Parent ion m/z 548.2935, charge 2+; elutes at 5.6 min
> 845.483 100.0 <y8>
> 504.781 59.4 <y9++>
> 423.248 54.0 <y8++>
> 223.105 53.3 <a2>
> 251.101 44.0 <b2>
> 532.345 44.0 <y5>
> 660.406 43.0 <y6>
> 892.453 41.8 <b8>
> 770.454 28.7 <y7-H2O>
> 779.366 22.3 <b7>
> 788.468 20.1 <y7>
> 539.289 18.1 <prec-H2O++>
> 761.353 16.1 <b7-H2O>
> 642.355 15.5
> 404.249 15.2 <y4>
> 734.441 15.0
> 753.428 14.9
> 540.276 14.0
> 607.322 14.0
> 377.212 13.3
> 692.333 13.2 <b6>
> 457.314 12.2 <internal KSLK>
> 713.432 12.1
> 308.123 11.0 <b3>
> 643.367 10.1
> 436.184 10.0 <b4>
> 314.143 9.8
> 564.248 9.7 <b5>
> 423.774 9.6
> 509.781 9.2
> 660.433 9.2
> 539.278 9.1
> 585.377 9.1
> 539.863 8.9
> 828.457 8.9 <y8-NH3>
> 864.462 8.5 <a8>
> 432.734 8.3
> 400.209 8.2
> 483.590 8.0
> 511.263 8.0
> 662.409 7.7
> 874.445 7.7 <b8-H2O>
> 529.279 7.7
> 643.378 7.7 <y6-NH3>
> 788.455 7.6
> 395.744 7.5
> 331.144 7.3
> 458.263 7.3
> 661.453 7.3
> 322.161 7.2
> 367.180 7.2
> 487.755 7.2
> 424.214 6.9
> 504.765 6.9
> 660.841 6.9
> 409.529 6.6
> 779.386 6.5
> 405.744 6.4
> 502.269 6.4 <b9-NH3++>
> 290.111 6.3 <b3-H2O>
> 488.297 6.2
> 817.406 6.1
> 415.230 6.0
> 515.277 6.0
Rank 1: SYGQQKSLKG [99%]
PTMs: none
Chemical formula: C47H78N14O16
Calculated monoisotopic mass: 1094.5720 Da
Precursor mass error: +0.4 ppm
Matched intensity: 66%
Protein: Svs2 protein (Semg1, Q3B802)
Location: 266-275
Precursor neutral mass: 1094.572 Da
Stretches of unproven order: K9-G10

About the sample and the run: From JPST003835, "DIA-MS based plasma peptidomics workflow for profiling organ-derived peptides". The origin of the sample is Mus musculus. The sample: material: muscle; extract: endogenous peptide extract. Measurement was carried out with no protease digestion. What were the spectra measured on? timsTOF HT.